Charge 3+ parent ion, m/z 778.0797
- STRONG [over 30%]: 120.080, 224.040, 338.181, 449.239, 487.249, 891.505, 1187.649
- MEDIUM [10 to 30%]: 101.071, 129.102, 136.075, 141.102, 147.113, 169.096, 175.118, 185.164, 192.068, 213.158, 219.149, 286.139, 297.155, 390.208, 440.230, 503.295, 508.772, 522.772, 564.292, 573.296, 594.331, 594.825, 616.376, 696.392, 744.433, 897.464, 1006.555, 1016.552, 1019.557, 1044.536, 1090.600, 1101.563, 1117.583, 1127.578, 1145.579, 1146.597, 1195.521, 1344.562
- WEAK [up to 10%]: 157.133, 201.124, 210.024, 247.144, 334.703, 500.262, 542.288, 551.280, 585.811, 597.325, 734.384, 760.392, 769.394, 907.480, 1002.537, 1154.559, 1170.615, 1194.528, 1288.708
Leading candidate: VRHFGVSNFTPAQFQLLQSR (confidence 0.99)
Mods: none
Molecular formula: C106H162N32O28
Theoretical neutral mass: 2331.2236 Da
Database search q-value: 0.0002
Measured neutral mass: 2331.217 Da
Residues the ladder does not order: V1-G5, S7-N8, Q18-S19
Ions assigned: 1187.649 (y10), 120.080 (b2-NH3++), 891.505 (y7), 449.239 (b8++), 897.464 (b8), 744.433 (y6), 1019.557 (y8), 1145.579 (b10), 175.118 (y1), 297.155 (PAQ internal), 522.772 (b9++), 616.376 (y5), 440.230 (b8-H2O++), 696.392 (b6), 1127.578 (b10-H2O), 503.295 (y4), 1090.600 (y9), 594.331 (y10++), 573.296 (b10++), 390.208 (y3), 564.292 (b10-H2O++), 1117.583 (a10), 1044.536 (b9), 169.096 (PA internal), 141.102 (PA-CO internal), 101.071 (imm Q), 585.811 (y10-NH3++), 597.325 (b5), 1002.537 (y8-NH3), 1288.708 (y11), 1170.615 (y10-NH3)

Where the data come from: For digestion, trypsin was used. Analysis was carried out on Q Exactive HF.